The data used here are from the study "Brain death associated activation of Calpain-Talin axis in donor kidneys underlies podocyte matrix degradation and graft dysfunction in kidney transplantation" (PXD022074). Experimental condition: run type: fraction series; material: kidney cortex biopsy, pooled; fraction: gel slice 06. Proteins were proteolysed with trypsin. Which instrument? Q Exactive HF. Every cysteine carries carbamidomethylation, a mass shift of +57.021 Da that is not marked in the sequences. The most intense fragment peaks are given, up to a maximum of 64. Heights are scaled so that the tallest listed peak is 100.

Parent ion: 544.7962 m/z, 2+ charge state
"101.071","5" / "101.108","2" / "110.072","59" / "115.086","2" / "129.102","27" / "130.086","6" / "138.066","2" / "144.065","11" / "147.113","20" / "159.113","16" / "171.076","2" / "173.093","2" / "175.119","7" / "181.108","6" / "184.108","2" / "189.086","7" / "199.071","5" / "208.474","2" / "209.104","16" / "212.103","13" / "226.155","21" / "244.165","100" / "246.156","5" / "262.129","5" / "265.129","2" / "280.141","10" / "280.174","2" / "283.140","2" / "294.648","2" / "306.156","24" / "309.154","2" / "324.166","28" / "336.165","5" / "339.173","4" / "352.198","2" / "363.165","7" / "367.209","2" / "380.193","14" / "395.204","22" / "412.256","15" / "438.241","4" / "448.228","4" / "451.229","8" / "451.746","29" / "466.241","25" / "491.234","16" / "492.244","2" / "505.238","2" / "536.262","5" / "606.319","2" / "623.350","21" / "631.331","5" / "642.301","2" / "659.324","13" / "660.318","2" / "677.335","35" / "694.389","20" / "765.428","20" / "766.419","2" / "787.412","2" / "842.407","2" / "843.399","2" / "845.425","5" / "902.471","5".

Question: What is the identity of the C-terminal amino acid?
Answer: That is lysine (K).

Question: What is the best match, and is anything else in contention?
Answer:
#1 SVHAAPNPAPK (confidence 99%)

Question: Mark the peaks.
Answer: imm. K at 101.108; imm. H at 110.072; y1-H2O at 129.102; y1-NH3 at 130.086; y1 at 147.113; a2 at 159.113; int HA-CO at 181.108; int PN-CO at 184.108; int HA at 209.104; int PN at 212.103; y2-H2O at 226.155; y2 at 244.165; int HAA at 280.141; int APN at 283.140; b3-H2O at 306.156; int PNP at 309.154; b3 at 324.166; b7 2+ at 339.173; a4 at 367.209; int APNP at 380.193; b4 at 395.204; y4 at 412.256; b5-H2O at 448.228; y9 2+ at 451.746; b5 at 466.241; y6-NH3 at 606.319; y6 at 623.350; b7-H2O at 659.324; b7 at 677.335; y7 at 694.389; y8 at 765.428; b9 at 845.425

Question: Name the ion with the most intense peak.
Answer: That's y2 at m/z 244.165, in other words the last 2 residues (PK), charge 1+.